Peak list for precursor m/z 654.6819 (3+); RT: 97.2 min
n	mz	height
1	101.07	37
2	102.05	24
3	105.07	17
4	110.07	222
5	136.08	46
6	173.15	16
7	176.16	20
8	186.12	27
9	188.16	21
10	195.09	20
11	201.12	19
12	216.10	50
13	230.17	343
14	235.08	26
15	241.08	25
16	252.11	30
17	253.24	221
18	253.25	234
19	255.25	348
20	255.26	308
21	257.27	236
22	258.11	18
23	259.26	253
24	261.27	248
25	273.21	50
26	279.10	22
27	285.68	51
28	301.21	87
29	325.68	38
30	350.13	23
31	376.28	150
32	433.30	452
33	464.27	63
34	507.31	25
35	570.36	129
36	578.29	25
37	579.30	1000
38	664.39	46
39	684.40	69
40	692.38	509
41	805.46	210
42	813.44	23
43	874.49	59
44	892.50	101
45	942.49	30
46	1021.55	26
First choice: [TMT6plex]-AYDILSQEENHGK[TMT6plex] 99%
Mods: a TMT 6/10/11-plex tag on the N-terminus and a TMT 6/10/11-plex tag on K13
Theoretical neutral mass: 1961.0260 Da
Mass error: -1.1 ppm
Explained intensity: 64%
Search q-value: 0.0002
Organism: Mytilus galloprovincialis
Order taken from the database: none
Fragment matches: 376.28 is y1, 433.30 is y2, 570.36 is y3, 285.68 is y3^2, 684.40 is y4, 813.44 is y5, 942.49 is y6, 301.21 is b1, 464.27 is b2, 579.30 is b3, 692.38 is b4, 805.46 is b5, 892.50 is b6, 874.49 is b6-H2O, 273.21 is a1, 664.39 is a4, 195.09 is internal HG, 201.12 is internal LS, 216.10 is internal SQ, 252.11 is internal NH, 258.11 is internal QE, 279.10 is internal YD, 101.07 is Imm-Q, 102.05 is Imm-E, 110.07 is Imm-H, 136.08 is Imm-Y, 230.17 is cleaved tag

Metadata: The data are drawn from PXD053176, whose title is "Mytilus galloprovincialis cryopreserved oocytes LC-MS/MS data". In terms of species, the sample is from Mytilus galloprovincialis. The sample: material: oocytes; multiplexed conditions: seawater control, DMSO 1.5 M, ethylene glycol 1.5 M, each cryoprotectant with flash freezing or monitored slow freezing; fraction: 3. The peptides come from proteins digested with trypsin. Data acquired on LTQ Orbitrap Elite.